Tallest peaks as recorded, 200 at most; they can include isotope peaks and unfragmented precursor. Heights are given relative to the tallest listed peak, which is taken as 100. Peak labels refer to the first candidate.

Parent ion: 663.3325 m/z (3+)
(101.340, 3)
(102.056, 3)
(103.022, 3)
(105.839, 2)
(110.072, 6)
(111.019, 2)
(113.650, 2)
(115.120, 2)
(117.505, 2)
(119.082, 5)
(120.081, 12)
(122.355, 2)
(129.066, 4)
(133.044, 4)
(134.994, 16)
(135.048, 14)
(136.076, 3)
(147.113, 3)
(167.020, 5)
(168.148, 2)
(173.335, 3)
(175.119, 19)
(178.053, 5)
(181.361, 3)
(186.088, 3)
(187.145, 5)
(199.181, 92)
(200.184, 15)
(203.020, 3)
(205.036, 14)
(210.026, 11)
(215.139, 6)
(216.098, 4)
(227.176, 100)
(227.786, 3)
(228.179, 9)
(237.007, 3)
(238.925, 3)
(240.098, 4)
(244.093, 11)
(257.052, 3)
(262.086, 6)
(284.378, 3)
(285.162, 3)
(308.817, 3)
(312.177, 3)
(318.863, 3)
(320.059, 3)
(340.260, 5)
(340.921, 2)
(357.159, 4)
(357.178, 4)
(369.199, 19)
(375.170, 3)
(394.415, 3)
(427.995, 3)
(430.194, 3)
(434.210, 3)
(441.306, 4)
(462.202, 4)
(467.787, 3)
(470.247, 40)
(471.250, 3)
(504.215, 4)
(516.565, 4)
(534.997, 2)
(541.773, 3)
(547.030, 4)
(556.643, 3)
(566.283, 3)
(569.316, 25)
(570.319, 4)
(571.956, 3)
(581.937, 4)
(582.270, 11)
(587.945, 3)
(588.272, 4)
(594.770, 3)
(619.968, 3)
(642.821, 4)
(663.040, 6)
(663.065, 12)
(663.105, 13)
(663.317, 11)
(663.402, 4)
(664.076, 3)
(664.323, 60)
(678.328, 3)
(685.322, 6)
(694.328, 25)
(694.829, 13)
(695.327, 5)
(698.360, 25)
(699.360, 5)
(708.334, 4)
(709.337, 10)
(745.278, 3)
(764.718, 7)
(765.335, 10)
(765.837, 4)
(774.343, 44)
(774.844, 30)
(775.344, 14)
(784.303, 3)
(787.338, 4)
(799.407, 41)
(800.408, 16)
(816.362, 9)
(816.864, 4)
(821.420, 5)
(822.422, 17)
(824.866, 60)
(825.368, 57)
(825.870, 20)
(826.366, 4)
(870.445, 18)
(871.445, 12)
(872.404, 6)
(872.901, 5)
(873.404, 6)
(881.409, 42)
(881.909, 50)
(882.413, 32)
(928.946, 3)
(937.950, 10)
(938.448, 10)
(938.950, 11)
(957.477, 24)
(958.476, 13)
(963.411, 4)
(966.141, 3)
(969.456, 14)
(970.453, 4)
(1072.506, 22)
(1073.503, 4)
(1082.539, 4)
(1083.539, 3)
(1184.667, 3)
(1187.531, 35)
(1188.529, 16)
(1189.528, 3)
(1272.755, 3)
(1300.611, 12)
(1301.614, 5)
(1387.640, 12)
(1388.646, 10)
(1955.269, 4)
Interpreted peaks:
m/z 102.056: E immonium
m/z 110.072: H immonium
m/z 133.044: C(cam) immonium
m/z 175.119: y1
m/z 187.145: LT-CO internal
m/z 199.181: a2
m/z 200.184: a2 13C
m/z 215.139: LT internal
m/z 227.176: b2
m/z 228.179: b2 13C
m/z 262.086: TC[Carbamidomethyl] internal
m/z 285.162: y5++
m/z 312.177: y2
m/z 340.260: b3
m/z 357.159: LTC[Carbamidomethyl]-H2O internal
m/z 369.199: y3
m/z 375.170: LTC[Carbamidomethyl] internal
m/z 441.306: b4
m/z 462.202: LTC[Carbamidomethyl]S internal
m/z 470.247: y4
m/z 471.250: y4 13C
m/z 569.316: y5
m/z 570.319: y5 13C
m/z 587.945: y16+++
m/z 685.322: y13-H2O++
m/z 694.328: y13++
m/z 694.829: y13++ 13C
m/z 695.327: y13++ 13C2
m/z 698.360: y6
m/z 699.360: y6 13C
m/z 765.335: y14-H2O++
m/z 765.837: y14-H2O++ 13C
m/z 774.343: y14++
m/z 774.844: y14++ 13C
m/z 775.344: y14++ 13C2
m/z 799.407: y7
m/z 800.408: y7 13C
m/z 824.866: y15++
m/z 825.368: y15++ 13C
m/z 825.870: y15++ 13C2
m/z 826.366: y15++ 13C3
m/z 870.445: y8
m/z 871.445: y8 13C
m/z 872.404: y16-H2O++
m/z 872.901: y16-H2O++ 13C
m/z 873.404: y16-H2O++ 13C2
m/z 881.409: y16++
m/z 881.909: y16++ 13C
m/z 882.413: y16++ 13C2
m/z 928.946: y17-H2O++
m/z 937.950: y17++
m/z 938.448: y17++ 13C
m/z 938.950: y17++ 13C2
m/z 957.477: y9
m/z 958.476: y9 13C
m/z 1072.506: y10
m/z 1073.503: y10 13C
m/z 1187.531: y11
m/z 1188.529: y11 13C
m/z 1189.528: y11 13C2
m/z 1300.611: y12
m/z 1301.614: y12 13C
m/z 1387.640: y13
m/z 1388.646: y13 13C
Interpretation: ILLTC[Carbamidomethyl]SLN[Deamidated]DSATEVTGHR, 99%
PTMs: carbamidomethylation on C5 and deamidation on N8; Elemental formula: C82H138N24O31S; Intensity explained: 71%; Bond coverage: 17 of 17; Protein: Basigin (BSG, P35613); Residues: 153-170; Organism: Homo sapiens; Stretches of unproven order: none

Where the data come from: Species: Homo sapiens. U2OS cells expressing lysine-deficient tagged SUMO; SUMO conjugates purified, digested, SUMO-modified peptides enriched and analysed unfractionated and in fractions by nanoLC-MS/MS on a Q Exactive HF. Protein digestion was performed with trypsin. Spectra were acquired by HCD fragmentation.